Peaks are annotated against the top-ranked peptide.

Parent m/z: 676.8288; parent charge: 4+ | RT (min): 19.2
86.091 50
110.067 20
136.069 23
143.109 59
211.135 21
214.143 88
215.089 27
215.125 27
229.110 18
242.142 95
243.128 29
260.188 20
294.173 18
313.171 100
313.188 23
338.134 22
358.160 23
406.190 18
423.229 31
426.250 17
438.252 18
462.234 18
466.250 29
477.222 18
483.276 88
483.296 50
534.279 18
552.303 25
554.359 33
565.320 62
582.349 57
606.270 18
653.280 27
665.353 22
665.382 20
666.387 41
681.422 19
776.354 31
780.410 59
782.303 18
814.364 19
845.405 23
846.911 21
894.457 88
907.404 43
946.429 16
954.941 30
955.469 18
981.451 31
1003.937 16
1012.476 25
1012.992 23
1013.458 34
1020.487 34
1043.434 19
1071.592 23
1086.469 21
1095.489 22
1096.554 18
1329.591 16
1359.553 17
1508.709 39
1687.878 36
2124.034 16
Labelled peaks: b3 at 313.188, int. DLE at 358.160, b5 at 483.296, y4 at 552.303, y5 at 665.382, b7 at 681.422, y6 at 780.410, y23^3+ at 845.405, y14^2+ at 846.911, y7 at 894.457, y16-NH3^2+ at 946.429, y16^2+ at 954.941, y17-NH3^2+ at 1003.937, y17^2+ at 1012.476, b19^2+ at 1020.487, y12 at 1508.709
Match: [Carbamidomethyl]-LAALGVVDSEIAHEFNSNDLEYLK
Estimated confidence: 35%

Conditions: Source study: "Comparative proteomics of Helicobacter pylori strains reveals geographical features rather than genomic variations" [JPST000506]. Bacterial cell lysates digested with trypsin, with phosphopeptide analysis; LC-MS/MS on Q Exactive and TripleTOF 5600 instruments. Sample conditions: organism: Helicobacter pylori. Protein digestion was performed with trypsin.